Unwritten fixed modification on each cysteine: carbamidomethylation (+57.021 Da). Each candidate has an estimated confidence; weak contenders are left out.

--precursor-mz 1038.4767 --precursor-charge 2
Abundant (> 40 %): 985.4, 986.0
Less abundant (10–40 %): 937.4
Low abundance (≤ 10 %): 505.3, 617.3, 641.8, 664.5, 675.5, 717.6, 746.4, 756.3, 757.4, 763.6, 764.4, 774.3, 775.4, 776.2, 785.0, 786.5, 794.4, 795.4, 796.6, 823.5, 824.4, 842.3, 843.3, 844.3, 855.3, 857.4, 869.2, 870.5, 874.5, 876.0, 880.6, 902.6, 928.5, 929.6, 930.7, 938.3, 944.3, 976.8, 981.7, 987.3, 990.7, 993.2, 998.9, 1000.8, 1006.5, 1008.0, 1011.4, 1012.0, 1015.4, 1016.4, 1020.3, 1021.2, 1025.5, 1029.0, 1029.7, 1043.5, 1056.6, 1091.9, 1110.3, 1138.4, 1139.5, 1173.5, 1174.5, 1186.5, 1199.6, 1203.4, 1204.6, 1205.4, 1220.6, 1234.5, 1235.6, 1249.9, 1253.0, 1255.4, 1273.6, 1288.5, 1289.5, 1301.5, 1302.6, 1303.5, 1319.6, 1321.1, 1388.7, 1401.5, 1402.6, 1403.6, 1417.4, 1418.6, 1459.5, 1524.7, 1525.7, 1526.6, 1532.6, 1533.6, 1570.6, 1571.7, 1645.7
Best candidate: CSEQGIVVCNSPGAN[Deamidated]ANAVK
Reliability: 0.70
Other contenders: CSEQGIVVCNSPGANAN[Deamidated]AVK 0.15
Positional isomers that this scan does not fully resolve.
Source protein: D-3-phosphoglycerate dehydrogenase (B2M23_00270, A0AAC9W1P4)
Taxon: Eubacterium limosum
Precursor neutral mass: 2074.939 Da
Explained peaks (top candidate):
- b4+, 505.3
- b7-H2O+, 756.3
- b7+, 774.3
- b7+ isotope, 775.4
- y16++, 786.5
- y9+, 842.3
- y9+ isotope, 843.3
- b8-H2O+, 855.3
- y10+, 929.6
- y10+ isotope, 930.7
- b9-NH3+, 1016.4
- y11-H2O+, 1025.5
- y12+, 1203.4
- y12+ isotope, 1204.6
- b11+, 1234.5
- b11+ isotope, 1235.6
- y13+, 1302.6
- y14+, 1401.5
- y14+ isotope, 1402.6
- b14+, 1459.5

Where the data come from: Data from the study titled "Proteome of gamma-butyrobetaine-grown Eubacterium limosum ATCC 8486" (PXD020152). Taxonomy: Eubacterium limosum. Experimental condition: strain: ATCC 8486; genome: CP019962.1; material: cells; treatment: gamma-butyrobetaine as growth substrate; dose: 50 mM; medium: defined anaerobic low salt medium. Peptides were produced with trypsin as the protease. Mass spectrometer: Orbitrap Fusion. The fragment scans are low resolution (about ±0.5 m/z).